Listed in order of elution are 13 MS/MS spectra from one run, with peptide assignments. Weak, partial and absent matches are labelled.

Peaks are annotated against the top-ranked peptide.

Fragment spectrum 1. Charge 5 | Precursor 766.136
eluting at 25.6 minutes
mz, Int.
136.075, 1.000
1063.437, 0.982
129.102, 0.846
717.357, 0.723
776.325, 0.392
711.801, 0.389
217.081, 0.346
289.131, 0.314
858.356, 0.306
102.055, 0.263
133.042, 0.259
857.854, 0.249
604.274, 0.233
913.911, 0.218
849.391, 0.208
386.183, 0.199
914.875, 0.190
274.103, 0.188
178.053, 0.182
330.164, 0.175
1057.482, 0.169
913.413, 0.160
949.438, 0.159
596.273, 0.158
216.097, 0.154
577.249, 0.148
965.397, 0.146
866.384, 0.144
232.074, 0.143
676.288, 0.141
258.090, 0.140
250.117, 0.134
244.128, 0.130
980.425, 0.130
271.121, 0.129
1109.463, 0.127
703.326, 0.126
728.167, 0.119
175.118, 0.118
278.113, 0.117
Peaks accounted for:
* 136.075 = imm(Y)
* 1063.437 = y(8)
* 717.357 = b(6)
* 776.325 = y(12)(2+)
* 711.801 = y(11)(2+)
* 217.081 = internal DT
* 289.131 = y(4)(2+)
* 858.356 = y(13)(2+) M+1
* 102.055 = imm(E)
* 133.042 = imm(C(cam))
* 857.854 = y(13)(2+)
* 604.274 = b(5)
* 913.911 = b(15)(2+) M+1
* 386.183 = internal PC(cam)K
* 914.875 = y(14)(2+)
* 913.413 = b(15)(2+)
* 596.273 = y(9)(2+)
* 216.097 = internal TN
* 577.249 = y(4)
* 965.397 = y(15)(2+)
* 232.074 = internal AC(cam)
* 676.288 = y(10)(2+)
* 258.090 = internal PC(cam)
* 250.117 = internal YN-28
* 244.128 = b(2)
* 175.118 = y(1)
* 278.113 = internal YN
Call: KDTVC(cam)LPC(cam)KPGYYNEATNYEAC(cam)KPC(cam)TQC(cam)NQR selected as M+1
Posterior probability: 0.75
Could also be: KDTVC(cam)LPC(cam)KPGYYN(deam)EATNYEAC(cam)KPC(cam)TQC(cam)NQR (0.15)
The 1 Da shift has two readings: isotope or deamidation.
Precursor neutral mass: 3825.644 Da (M+1 peak)

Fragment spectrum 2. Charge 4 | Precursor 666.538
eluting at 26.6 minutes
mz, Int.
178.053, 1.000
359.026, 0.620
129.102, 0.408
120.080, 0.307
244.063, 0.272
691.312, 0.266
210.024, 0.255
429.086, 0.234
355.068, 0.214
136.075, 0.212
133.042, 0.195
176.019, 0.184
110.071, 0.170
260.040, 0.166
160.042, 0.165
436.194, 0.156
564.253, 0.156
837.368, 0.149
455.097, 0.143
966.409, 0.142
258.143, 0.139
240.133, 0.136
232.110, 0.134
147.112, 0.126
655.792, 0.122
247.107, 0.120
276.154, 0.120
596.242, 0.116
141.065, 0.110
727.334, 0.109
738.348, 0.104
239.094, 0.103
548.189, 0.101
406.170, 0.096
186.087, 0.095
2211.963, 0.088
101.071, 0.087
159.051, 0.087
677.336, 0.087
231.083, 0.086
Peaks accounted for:
* 120.080 = imm(F)
* 691.312 = y(11)(2+)
* 136.075 = imm(Y)
* 133.042 = imm(C(cam))
* 436.194 = y(3)
* 564.253 = y(4)
* 837.368 = y(6)
* 966.409 = y(7)
* 655.792 = y(10)(2+)
* 548.189 = b(5)-18
* 406.170 = b(4)
* 101.071 = a(1)
* 677.336 = y(5)
Call: QYGGC(cam)LGNGNNFASEKEC(cam)LQTC(cam)R
Posterior probability: 0.90
Could also be: none
Modifications: carbamidomethylation on C5, carbamidomethylation on C18 and carbamidomethylation on C22 | Taxon: Equus caballus | Precursor neutral mass: 2662.123 Da

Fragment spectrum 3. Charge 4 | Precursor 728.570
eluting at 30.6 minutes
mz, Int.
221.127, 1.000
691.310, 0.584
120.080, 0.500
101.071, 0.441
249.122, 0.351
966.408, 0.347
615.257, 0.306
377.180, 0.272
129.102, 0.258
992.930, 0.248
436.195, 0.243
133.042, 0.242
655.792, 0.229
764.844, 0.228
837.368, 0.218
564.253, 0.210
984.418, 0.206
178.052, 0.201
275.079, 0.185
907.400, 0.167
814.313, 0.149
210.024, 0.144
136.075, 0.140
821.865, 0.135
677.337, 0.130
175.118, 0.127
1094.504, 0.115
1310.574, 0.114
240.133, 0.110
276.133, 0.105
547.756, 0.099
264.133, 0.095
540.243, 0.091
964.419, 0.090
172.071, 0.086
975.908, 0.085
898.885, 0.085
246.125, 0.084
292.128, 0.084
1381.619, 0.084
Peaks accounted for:
* 221.127 = a(2)
* 691.310 = y(11)(2+)
* 120.080 = imm(F)
* 101.071 = imm(Q)
* 249.122 = b(2)
* 966.408 = y(7)
* 377.180 = b(3)
* 992.930 = y(17)(2+)
* 436.195 = y(3)
* 133.042 = imm(C(cam))
* 655.792 = y(10)(2+)
* 764.844 = y(12)(2+)
* 837.368 = y(6)
* 564.253 = y(4)
* 984.418 = b(9)
* 275.079 = internal GGC(cam)
* 907.400 = y(15)(2+)
* 814.313 = b(7)
* 136.075 = imm(Y)
* 821.865 = y(13)(2+)
* 677.337 = y(5)
* 175.118 = y(1)
* 1094.504 = y(8)
* 1310.574 = y(10)
* 276.133 = internal FQ
* 547.756 = y(8)(2+)
* 264.133 = internal QY-28
* 540.243 = b(4)
* 964.419 = y(16)(2+)
* 172.071 = internal GN
* 898.885 = y(15)-17(2+)
* 292.128 = internal QY
* 1381.619 = y(11)
Call: TFQYGGC(cam)LGNGNNFASEKEC(cam)LQTC(cam)R
Posterior probability: 0.99
Could also be: none
Modifications: carbamidomethylation on C7, carbamidomethylation on C20 and carbamidomethylation on C24 | Taxon: Equus caballus | Precursor neutral mass: 2910.251 Da

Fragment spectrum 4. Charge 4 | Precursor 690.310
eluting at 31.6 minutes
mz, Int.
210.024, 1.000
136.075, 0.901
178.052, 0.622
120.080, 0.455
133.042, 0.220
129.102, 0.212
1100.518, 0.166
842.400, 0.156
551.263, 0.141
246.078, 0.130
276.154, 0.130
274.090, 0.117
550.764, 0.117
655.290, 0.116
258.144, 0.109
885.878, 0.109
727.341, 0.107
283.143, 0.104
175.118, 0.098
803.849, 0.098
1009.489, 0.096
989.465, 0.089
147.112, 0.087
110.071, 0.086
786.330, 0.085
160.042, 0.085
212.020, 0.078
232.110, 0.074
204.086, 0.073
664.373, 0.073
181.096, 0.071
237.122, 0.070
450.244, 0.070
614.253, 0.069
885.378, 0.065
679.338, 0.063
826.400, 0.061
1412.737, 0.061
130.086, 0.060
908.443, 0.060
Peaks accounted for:
* 136.075 = imm(Y)
* 120.080 = imm(F)
* 133.042 = imm(C(cam))
* 842.400 = b(7)
* 885.878 = y(14)(2+) M+1
* 175.118 = y(1)
* 803.849 = y(13)(2+)
* 1009.489 = y(8)
* 989.465 = b(8)
* 110.071 = imm(H)
* 664.373 = y(5)
* 450.244 = y(3)
* 885.378 = y(14)(2+)
* 679.338 = b(6)
* 908.443 = y(7)
Call: KTYQASYFYC(cam)DANHTEDTIQFR
Posterior probability: 0.90
Could also be: none
Modifications: carbamidomethylation on C10 | Taxon: Equus caballus | Precursor neutral mass: 2757.211 Da

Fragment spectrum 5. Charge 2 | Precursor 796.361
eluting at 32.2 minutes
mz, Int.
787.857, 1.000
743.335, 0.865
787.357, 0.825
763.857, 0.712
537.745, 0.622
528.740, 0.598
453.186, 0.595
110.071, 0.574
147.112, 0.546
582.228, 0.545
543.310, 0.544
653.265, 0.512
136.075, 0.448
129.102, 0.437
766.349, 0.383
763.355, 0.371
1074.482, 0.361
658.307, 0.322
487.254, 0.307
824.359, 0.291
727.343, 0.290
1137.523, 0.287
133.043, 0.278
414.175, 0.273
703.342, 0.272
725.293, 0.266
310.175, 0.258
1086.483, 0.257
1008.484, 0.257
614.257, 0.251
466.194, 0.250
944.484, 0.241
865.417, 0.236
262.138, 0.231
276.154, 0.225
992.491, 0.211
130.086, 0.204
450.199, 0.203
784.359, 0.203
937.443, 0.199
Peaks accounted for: nothing assigned
Call: none found
Precursor neutral mass: 1590.707 Da

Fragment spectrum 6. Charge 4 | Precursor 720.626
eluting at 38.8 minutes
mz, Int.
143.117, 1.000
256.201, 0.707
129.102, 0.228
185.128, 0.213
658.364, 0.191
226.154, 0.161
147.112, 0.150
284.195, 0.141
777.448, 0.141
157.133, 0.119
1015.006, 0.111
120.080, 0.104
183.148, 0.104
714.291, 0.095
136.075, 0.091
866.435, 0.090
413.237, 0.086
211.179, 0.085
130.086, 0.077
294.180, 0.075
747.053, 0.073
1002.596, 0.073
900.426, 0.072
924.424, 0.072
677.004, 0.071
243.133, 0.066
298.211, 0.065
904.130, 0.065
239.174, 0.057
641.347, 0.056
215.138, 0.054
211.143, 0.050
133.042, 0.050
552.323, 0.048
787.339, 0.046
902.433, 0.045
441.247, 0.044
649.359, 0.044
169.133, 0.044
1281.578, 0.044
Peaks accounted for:
* 143.117 = a(1)
* 256.201 = a(2)
* 129.102 = y(1)-18
* 658.364 = y(12)(2+)
* 226.154 = internal PK
* 147.112 = y(1)
* 284.195 = b(2)
* 777.448 = y(7)
* 1015.006 = y(18)(2+)
* 120.080 = imm(F)
* 183.148 = internal PL-28
* 714.291 = internal PKEDED
* 413.237 = b(3)
* 130.086 = y(1)-17
* 747.053 = y(20)(3+)
* 1002.596 = y(9)
* 677.004 = y(18)(3+)
* 243.133 = internal LE
* 641.347 = b(5)
* 215.138 = internal LE-28
* 211.143 = internal PL
* 552.323 = y(10)(2+)
* 902.433 = y(16)(2+)
* 649.359 = y(12)-18(2+)
Call: (cam)-LLELDPLPKEDEDPDTPKPVSFTVK
Posterior probability: 0.35
Could also be: something unlisted (0.65)
Precursor neutral mass: 2878.475 Da

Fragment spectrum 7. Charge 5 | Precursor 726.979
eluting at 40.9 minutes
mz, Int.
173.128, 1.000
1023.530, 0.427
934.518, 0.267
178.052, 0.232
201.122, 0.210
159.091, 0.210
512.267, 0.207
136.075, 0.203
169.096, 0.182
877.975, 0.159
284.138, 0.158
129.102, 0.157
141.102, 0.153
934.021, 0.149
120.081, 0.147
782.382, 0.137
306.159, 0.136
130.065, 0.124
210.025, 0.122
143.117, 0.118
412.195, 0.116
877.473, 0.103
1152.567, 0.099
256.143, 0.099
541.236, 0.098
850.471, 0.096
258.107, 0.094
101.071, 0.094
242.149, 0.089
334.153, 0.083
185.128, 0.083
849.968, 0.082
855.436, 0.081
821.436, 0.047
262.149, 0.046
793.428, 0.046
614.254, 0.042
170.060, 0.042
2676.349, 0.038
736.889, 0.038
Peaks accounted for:
* 173.128 = a(2)
* 1023.530 = y(9)
* 201.122 = b(2)
* 159.091 = imm(W)
* 512.267 = y(9)(2+)
* 136.075 = imm(Y)
* 169.096 = internal PA
* 284.138 = internal PW
* 141.102 = internal PA-28
* 782.382 = y(13)(2+)
* 412.195 = internal PWQ
* 1152.567 = y(10)
* 256.143 = internal PW-28
* 541.236 = internal PWQE
* 258.107 = internal QE
* 101.071 = imm(Q)
* 855.436 = y(7)
* 262.149 = y(2)
Call: SLPAPLDHIN(deam)LHVRGGYILPWQEPAQNTHLSR
Posterior probability: 0.40
Could also be: SLPAPLDHINLHVRGGYILPWQEPAQNTHLSR selected as M+1 (0.15); something unlisted (0.45)
The 1 Da shift has two readings: isotope or deamidation.
Precursor neutral mass: 3629.859 Da

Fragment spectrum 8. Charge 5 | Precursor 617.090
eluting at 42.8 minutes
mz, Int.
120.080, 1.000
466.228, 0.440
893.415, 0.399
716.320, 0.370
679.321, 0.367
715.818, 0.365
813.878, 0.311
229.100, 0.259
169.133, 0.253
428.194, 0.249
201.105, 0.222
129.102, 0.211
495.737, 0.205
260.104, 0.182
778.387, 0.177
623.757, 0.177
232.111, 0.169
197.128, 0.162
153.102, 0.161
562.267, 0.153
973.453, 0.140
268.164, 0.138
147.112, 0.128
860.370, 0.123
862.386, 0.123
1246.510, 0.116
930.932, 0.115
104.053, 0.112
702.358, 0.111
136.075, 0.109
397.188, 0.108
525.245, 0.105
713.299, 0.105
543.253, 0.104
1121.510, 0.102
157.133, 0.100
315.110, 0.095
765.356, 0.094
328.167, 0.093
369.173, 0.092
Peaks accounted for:
* 120.080 = imm(F)
* 466.228 = internal PPGVD
* 893.415 = b(9)
* 716.320 = y(12)(2+) M+1
* 679.321 = b(7)
* 715.818 = y(12)(2+)
* 813.878 = y(14)(2+)
* 229.100 = internal PM
* 169.133 = internal PV-28
* 428.194 = b(4)
* 201.105 = internal PM-28
* 129.102 = y(1)-18
* 778.387 = b(8)
* 623.757 = y(10)(2+)
* 197.128 = internal PV
* 562.267 = internal PMVSF
* 268.164 = b(3)
* 147.112 = y(1)
* 862.386 = y(7)
* 1246.510 = y(10)
* 930.932 = y(16)(2+)
* 104.053 = imm(M)
* 702.358 = y(6)
* 525.245 = b(5)
* 1121.510 = b(11)
* 315.110 = internal PGC(cam)
* 765.356 = y(13)(2+)
* 328.167 = internal PMV
* 369.173 = internal PGVD
Call: LPGC(cam)PPGVDPMVSFPVALSC(cam)HC(cam)GPC(cam)QIK selected as M+1
Posterior probability: 0.95
Could also be: none
Modifications: carbamidomethylation on C4, carbamidomethylation on C20, carbamidomethylation on C22 and carbamidomethylation on C25 | Precursor neutral mass: 3080.414 Da (M+1 peak)

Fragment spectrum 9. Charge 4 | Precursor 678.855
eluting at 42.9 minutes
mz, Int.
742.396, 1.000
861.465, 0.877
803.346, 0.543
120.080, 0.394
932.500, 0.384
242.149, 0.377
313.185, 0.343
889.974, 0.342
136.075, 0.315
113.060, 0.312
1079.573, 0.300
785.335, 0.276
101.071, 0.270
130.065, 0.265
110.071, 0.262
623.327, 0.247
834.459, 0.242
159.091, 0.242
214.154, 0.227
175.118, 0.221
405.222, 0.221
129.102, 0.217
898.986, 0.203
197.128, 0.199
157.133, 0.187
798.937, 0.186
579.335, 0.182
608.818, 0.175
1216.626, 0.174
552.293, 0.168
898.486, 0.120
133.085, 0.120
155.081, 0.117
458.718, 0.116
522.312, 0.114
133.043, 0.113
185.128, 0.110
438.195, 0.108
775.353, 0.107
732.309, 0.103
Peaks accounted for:
* 742.396 = y(14)(2+)
* 861.465 = y(8)
* 803.346 = b(7)
* 120.080 = imm(F)
* 932.500 = y(9)
* 242.149 = b(2)
* 313.185 = internal AIQ
* 889.974 = y(17)-17(2+)
* 1079.573 = y(10)
* 785.335 = b(7)-18
* 101.071 = a(1)
* 110.071 = imm(H)
* 623.327 = internal PGLHFA
* 834.459 = y(16)(2+)
* 159.091 = imm(W)
* 214.154 = a(2)
* 175.118 = y(1)
* 405.222 = internal PGLH
* 898.986 = y(17)(2+) M+1
* 157.133 = internal AI-28
* 798.937 = y(15)(2+)
* 579.335 = y(5)
* 608.818 = y(11)(2+)
* 1216.626 = y(11)
* 552.293 = internal PGLHF
* 898.486 = y(17)(2+)
* 155.081 = internal PG
* 522.312 = y(4)
* 133.043 = imm(C(cam))
* 185.128 = internal AI
* 775.353 = a(7)
* 732.309 = b(6)
Call: QLSC(cam)GWAIQALPGLHFAPGQGPIHR selected as M+1
Posterior probability: 0.98
Could also be: none
Modifications: carbamidomethylation on C4 | Taxon: Equus caballus | Precursor neutral mass: 2711.391 Da (M+1 peak)

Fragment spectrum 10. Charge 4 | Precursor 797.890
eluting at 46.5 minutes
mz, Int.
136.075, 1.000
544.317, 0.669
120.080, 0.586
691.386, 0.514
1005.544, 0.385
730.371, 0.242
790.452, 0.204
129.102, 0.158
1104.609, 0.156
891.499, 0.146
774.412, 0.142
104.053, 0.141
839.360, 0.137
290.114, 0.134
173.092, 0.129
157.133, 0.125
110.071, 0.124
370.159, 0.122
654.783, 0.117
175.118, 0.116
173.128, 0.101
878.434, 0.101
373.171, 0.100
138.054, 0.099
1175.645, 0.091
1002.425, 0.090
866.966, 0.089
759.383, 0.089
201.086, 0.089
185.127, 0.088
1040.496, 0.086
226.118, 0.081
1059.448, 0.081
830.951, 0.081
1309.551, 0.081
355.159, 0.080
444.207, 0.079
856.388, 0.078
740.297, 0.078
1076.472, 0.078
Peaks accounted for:
* 136.075 = imm(Y)
* 544.317 = y(4)
* 120.080 = imm(F)
* 691.386 = y(5)
* 1005.544 = y(8)
* 730.371 = y(13)-17(2+)
* 790.452 = y(6)
* 1104.609 = y(9)
* 891.499 = y(7)
* 774.412 = y(14)(2+)
* 104.053 = imm(M)
* 839.360 = b(7)-17
* 290.114 = internal SMA
* 173.092 = internal AT
* 157.133 = internal AI-28
* 110.071 = imm(H)
* 370.159 = b(6)-18(2+)
* 654.783 = b(11)-18(2+)
* 175.118 = y(1)
* 373.171 = internal ATAE
* 1175.645 = y(10)
* 1002.425 = b(8)-17
* 201.086 = internal AE
* 185.127 = internal AI
* 1059.448 = b(9)-17
* 830.951 = y(15)(2+)
* 1309.551 = b(11)-17
* 856.388 = b(7)
* 740.297 = b(6)-17
* 1076.472 = b(9)
Call: QYDVHNVYGYSMAIATAEAVNTVFPSK(cam)R
Posterior probability: 0.40
Could also be: something unlisted (0.60)
Precursor neutral mass: 3187.531 Da

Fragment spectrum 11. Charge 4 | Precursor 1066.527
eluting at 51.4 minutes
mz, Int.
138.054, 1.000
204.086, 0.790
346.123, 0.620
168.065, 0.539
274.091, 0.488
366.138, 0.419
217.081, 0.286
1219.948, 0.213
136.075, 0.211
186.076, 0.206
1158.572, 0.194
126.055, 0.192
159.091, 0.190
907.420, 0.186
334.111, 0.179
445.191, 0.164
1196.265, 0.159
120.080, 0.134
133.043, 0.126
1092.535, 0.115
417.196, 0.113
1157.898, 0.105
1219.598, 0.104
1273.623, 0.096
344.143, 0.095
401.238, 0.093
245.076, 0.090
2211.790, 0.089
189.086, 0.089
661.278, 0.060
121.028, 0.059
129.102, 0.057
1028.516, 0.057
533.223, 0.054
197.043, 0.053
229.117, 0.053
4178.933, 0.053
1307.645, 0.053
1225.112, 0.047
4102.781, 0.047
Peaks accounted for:
* 346.123 = b(3)
* 217.081 = b(2)
* 136.075 = imm(Y)
* 907.420 = y(7)
* 445.191 = b(4)
* 120.080 = imm(F)
* 133.043 = imm(C(cam))
* 1092.535 = y(8)
* 417.196 = a(4)
* 1157.898 = y(29)(3+)
* 1273.623 = y(32)(3+)
* 344.143 = internal DEV
* 189.086 = a(2)
* 661.278 = b(6)-18
Call: TDEVYALGAFDGLHTVEGQYYLQIC(cam)TLLK(cam)C(cam)QTTELR
Posterior probability: 0.35
Could also be: something unlisted (0.65)
Precursor neutral mass: 4262.079 Da

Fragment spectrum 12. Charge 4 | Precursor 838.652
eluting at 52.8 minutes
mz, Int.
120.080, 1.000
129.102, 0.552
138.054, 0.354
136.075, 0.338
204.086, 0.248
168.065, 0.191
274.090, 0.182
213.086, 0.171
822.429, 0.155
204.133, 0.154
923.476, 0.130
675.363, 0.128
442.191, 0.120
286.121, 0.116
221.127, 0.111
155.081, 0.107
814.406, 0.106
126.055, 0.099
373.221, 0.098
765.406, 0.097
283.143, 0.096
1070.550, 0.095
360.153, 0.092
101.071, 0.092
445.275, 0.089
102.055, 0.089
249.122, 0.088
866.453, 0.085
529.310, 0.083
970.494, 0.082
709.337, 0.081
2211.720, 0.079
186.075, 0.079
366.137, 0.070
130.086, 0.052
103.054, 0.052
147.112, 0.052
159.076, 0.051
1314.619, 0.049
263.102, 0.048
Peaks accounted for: nothing assigned
Call: unknown
Precursor neutral mass: 3350.579 Da

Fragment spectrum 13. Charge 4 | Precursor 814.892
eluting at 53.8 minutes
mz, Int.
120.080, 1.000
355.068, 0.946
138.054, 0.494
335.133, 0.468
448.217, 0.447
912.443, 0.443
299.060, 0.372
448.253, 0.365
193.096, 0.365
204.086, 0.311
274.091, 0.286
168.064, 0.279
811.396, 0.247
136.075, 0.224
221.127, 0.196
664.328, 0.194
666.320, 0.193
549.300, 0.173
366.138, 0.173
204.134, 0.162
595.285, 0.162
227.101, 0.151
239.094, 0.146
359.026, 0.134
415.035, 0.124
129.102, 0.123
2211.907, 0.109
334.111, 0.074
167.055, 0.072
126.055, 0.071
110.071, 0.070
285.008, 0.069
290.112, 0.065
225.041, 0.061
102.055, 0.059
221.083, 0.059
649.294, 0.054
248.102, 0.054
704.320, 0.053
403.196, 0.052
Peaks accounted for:
* 120.080 = imm(F)
* 335.133 = b(2)
* 448.217 = b(3)
* 912.443 = y(8)
* 448.253 = y(4)
* 193.096 = a(1)
* 811.396 = y(7)
* 136.075 = imm(Y)
* 664.328 = y(6)
* 666.320 = b(5)
* 549.300 = y(5)
* 204.134 = y(2)
* 595.285 = b(4)
* 227.101 = internal PE
* 129.102 = y(1)-18
* 102.055 = imm(E)
* 649.294 = b(5)-17
* 704.320 = internal PKDSEF
* 403.196 = internal TPFG
Call: (cam)-YNLFAPEIQFDFPKDSEFVTFDTPFGK
Posterior probability: 0.40
Could also be: something unlisted (0.60)
Precursor neutral mass: 3255.539 Da

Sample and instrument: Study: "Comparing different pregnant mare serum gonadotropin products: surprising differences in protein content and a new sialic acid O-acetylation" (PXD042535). The sample material stems from Equus caballus. 50 µg of each product digested by modified FASP (3K MWCO filter, DTT reduction, iodoacetamide alkylation) with trypsin or GluC for 16 h, C18 ZipTip desalting; LC-MS/MS on Q Exactive. Recorded for this sample: material: pregnant mare serum gonadotropin product; product: company B. Protease used: trypsin. Instrument: Q Exactive.